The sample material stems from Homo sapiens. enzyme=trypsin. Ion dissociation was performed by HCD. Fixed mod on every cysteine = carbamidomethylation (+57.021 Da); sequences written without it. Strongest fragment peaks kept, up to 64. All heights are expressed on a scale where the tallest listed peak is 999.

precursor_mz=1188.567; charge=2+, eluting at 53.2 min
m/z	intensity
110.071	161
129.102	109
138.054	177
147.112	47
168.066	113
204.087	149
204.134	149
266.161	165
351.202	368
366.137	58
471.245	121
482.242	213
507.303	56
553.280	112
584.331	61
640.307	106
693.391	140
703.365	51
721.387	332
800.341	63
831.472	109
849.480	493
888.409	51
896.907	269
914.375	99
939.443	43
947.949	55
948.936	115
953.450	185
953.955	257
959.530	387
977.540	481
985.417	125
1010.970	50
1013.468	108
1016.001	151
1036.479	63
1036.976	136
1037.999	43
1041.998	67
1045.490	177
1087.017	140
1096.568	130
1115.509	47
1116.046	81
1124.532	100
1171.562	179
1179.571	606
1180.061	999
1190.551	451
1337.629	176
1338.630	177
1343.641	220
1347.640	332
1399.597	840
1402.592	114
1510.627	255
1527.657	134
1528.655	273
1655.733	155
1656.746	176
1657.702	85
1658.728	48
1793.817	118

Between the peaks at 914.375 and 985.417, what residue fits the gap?
Subtraction gives 71.042, which matches the residue mass of alanine (A) (71.037).

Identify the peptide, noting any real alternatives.
- ELLDLHKQPTSEANCSAMFGK	99%

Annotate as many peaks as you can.
1180.061 = prec-NH3 2+; 1399.597 = y13; 1179.571 = prec-H2O 2+; 849.480 = b7; 977.540 = b8; 959.530 = b8-H2O; 351.202 = y3; 721.387 = b6; 896.907 = y16 2+; 953.955 = y17 2+ M+1; 1510.627 = y14-NH3; 482.242 = y4; 953.450 = y17 2+; 1656.746 = y15 M+1; 266.161 = int. HK; 110.071 = imm. H; 1655.733 = y15; 204.134 = y2; 1087.017 = b19 2+; 693.391 = a6; 1527.657 = y14; 985.417 = y9; 471.245 = b4; 553.280 = y5; 129.102 = y1-H2O; 831.472 = b7-H2O; 1013.468 = b18 2+; 640.307 = y6; 914.375 = y8; 800.341 = y7; 584.331 = b5; 507.303 = int. LHKQ; 947.949 = b17 2+; 703.365 = b6-H2O; 1010.970 = y18 2+; 147.112 = y1; 1115.509 = b20 2+; 939.443 = b17-NH3 2+